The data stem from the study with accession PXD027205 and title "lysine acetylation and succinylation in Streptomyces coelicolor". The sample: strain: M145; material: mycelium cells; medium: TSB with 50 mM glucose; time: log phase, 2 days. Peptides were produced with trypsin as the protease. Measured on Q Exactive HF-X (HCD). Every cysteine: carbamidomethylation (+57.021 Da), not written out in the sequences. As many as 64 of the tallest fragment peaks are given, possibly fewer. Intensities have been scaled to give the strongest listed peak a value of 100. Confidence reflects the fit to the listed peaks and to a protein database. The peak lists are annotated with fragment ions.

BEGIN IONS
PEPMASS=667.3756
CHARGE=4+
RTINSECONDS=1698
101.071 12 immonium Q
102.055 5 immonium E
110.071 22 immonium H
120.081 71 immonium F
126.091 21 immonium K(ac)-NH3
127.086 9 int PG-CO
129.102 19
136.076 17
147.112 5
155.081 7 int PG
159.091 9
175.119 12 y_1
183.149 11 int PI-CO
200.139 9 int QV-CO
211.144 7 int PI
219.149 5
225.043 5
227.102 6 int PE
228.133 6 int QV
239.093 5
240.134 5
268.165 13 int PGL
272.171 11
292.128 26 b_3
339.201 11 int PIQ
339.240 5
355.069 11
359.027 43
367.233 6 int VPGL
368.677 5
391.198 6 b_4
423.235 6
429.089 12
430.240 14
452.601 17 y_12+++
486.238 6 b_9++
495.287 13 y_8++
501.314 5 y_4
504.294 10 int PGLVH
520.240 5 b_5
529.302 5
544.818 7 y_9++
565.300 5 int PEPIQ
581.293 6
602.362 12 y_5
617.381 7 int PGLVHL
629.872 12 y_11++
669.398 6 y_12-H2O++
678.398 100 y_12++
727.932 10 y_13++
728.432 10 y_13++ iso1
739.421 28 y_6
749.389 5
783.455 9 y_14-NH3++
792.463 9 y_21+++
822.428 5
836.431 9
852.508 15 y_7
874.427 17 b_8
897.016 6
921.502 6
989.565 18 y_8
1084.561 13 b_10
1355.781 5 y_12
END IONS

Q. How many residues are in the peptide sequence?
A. The peptide is 24 residues long.

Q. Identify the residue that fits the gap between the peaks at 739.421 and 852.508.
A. The match is leucine or isoleucine (L/I): gap 113.087, residue mass 113.084.

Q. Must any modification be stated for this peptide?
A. Yes, the peptide has acetylation on K22.

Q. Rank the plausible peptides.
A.
#1 SGFVEKPEPIQVPGLVHLHTGK[Acetyl]VR | 99%

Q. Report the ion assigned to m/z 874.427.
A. m/z: 874.427 | Ion: b_8 | Description: the first 8 residues (SGFVEKPE), charge 1+

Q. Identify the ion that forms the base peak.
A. The peak at m/z 678.398 comes from y_12++, that is, the last 12 residues (PGLVHLHTGKVR), charge 2+.

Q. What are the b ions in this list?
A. b3, b4, b5, b8, b9 and b10.